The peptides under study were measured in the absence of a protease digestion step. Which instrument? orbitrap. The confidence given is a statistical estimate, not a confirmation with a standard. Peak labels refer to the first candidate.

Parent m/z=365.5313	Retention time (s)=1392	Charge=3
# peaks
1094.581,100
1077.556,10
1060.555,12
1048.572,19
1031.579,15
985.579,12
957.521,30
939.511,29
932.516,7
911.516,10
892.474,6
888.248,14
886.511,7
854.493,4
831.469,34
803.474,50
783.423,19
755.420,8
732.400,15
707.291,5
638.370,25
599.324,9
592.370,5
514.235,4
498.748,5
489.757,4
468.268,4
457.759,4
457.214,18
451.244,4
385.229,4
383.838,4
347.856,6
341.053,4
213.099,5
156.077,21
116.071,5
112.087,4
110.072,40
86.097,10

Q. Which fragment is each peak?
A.
156.08 y1
213.10 y2
468.27 y4
638.37 y6
457.21 b4
514.24 b5
783.42 b7
939.51 b9
451.24 y4-17
892.47 y8-17
911.52 a9
1094.58 precursor
86.10 L/I immonium
110.07 H immonium
112.09 R-17 immonium

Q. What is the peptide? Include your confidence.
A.
1. GQRDGIRVGH 99%

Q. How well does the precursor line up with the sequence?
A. With a calculated m/z of 365.5320, the error comes to -1.8 ppm.

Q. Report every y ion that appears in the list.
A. y1, y2, y4 and y6.

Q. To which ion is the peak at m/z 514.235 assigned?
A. m/z 514.235 is labelled b5, which refers to the first 5 residues (GQRDG), charge 1+.

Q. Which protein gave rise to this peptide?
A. Trafficking protein particle complex subunit 4 (TRAPPC4, Q9Y296), residues 52 to 61.